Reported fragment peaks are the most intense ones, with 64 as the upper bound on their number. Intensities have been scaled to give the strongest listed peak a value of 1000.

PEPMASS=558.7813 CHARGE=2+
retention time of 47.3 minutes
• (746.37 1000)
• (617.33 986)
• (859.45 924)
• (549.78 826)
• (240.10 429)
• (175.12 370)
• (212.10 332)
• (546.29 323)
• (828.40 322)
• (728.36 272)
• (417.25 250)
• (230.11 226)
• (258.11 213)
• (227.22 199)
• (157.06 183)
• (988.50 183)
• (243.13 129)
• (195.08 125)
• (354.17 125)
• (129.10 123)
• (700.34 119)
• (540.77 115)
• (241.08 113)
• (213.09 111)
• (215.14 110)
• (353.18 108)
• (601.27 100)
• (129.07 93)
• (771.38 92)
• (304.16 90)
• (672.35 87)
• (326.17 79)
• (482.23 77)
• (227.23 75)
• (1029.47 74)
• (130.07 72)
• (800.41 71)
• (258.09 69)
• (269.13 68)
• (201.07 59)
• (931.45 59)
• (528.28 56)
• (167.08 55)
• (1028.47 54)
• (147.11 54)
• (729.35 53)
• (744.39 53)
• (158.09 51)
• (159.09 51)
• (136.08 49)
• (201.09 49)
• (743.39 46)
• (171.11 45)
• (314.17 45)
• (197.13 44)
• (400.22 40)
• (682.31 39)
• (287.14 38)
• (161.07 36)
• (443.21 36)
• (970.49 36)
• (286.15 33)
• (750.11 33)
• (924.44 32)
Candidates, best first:
#1 QEIEAELER, confident
Molecular formula: C46H77N13O19
Calculated monoisotopic mass: 1115.5459 Da
Mass error: +2.0 ppm
Matched intensity: 70%
From protein: Golgin subfamily A member 5 (golga5, Q7SXE4)
Order taken from the database: none
Labelled peaks: y6 at 746.37 | y5 at 617.33 | y7 at 859.45 | precursor-18^2 at 549.78 | b2-18 at 240.10 | y1 at 175.12 | y4 at 546.29 | y6-18 at 728.36 | y3 at 417.25 | a2 at 230.11 | b2 at 258.11 | y8 at 988.50 | int EI at 243.13 | b3-17 at 354.17 | b2-17 at 241.08 | int EI-28 at 215.14 | b3-18 at 353.18 | y2 at 304.16 | b4-18 at 482.23 | y4-18 at 528.28 | y6-17 at 729.35 | y1-17 at 158.09 | int EA at 201.09 | int IEA at 314.17 | y3-17 at 400.22 | b6-18 at 682.31 | y2-17 at 287.14 | int EIEA at 443.21 | y8-18 at 970.49 | y2-18 at 286.15 | b8-18 at 924.44

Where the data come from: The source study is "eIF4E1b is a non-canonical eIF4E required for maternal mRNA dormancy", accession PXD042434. Origin (species): Danio rerio. Peptides were produced with trypsin as the protease. Precursors were fragmented using HCD.